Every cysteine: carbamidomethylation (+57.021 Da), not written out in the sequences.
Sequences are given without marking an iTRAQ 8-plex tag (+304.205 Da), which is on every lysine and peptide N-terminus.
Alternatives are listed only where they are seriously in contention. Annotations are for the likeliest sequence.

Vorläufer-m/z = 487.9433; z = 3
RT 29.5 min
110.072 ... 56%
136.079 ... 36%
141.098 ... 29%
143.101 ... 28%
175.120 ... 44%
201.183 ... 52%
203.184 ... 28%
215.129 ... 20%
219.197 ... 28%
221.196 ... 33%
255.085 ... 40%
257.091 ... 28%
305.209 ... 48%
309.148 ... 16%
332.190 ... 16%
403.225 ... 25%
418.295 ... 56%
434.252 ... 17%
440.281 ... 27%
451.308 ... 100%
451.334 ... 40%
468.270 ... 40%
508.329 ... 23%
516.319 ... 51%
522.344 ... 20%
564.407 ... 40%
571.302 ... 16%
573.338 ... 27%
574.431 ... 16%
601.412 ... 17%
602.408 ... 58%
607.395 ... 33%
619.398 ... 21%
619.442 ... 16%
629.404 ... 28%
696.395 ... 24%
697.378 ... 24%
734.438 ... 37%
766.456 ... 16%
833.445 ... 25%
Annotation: y1 +R at 175.120; y3 +VE at 403.225; y4 +I at 516.319; y5 +L at 629.404; y6 +H at 766.456; b1 +Y at 468.270; b3 +LD at 696.395; b4 +H at 833.445; a1 at 440.281; imm H at 110.072; imm Y at 136.079
Match: YLDHLIVER, probability 99%
Modifications: only the fixed ones | Elemental formula: C60[13C]7H108N17[15N]O18 | Error: -14.6 ppm | Matched intensity: 29%

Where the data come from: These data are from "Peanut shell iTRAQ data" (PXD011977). The analysed material came from Arachis hypogaea. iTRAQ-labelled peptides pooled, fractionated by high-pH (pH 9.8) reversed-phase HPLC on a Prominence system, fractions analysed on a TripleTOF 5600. The sample: run type: fraction series; material: shell; extract: high-pH reversed-phase peptide fraction; itraq channels: mixed treatment conditions. The proteins had been digested by trypsin. The data come from TripleTOF 5600.